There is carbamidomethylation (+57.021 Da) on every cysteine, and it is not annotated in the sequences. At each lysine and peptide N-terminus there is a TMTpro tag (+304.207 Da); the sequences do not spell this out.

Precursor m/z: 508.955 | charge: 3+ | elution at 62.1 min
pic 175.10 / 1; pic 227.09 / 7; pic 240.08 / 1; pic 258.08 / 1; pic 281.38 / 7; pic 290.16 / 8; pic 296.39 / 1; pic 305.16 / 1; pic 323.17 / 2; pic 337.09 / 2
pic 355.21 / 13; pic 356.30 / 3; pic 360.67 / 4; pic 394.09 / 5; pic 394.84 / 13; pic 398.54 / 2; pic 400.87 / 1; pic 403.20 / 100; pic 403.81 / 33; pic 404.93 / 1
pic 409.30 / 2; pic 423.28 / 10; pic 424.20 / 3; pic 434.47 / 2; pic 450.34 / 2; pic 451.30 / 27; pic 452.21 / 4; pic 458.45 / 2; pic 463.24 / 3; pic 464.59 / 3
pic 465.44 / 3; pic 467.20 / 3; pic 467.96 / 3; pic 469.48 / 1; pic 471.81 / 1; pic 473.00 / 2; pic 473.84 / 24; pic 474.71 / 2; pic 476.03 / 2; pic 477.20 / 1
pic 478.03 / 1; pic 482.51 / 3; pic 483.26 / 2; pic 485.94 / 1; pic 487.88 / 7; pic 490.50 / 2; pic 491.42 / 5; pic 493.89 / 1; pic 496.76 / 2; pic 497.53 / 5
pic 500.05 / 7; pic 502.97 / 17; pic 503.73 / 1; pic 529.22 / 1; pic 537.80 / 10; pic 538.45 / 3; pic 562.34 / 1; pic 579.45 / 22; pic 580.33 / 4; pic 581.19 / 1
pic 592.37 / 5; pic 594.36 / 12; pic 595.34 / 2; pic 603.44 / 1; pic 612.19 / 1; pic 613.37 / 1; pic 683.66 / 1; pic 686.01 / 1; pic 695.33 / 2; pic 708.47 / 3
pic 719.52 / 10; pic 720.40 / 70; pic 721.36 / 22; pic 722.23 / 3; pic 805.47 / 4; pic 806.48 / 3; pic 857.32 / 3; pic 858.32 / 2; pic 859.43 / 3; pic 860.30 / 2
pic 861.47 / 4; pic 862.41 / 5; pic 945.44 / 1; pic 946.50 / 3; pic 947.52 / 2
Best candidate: SAEQPEQK (99%)
Chemical formula: C53[13C]14H111N13[15N]4O22
Share of listed intensity explained: 59%
Protein match: A-kinase anchor protein 12 (AKAP12, Q02952)
Residues: 868-875
Fragment annotation:
* 403.20 = y4++
* 720.40 = b4
* 451.30 = y1
* 473.84 = b6++
* 579.45 = y2
* 721.36 = b4 13C
* 502.97 = p-H2O+++
* 355.21 = y3++
* 537.80 = b7++
* 592.37 = b3
* 580.33 = y2 13C
* 452.21 = y1 13C
* 805.47 = y4
* 946.50 = b6
* 463.24 = b2
* 708.47 = y3
* 947.52 = b6 13C
* 409.30 = b5++

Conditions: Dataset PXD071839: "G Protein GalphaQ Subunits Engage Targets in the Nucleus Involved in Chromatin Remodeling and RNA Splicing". The specimen is from Homo sapiens. Conditions of this sample: strain: HEK293A; material: cells; extract: streptavidin pulldown of biotinylated proteins; multiplexed conditions: Galphaq(Q209L)-TurboID, Galphaq(wild type)-TurboID, TurboID-CaaX control. The proteins had been digested by trypsin. Fragmentation was carried out by CID, with Orbitrap Fusion as the instrument. Expect fragment mass errors of up to 0.5 m/z.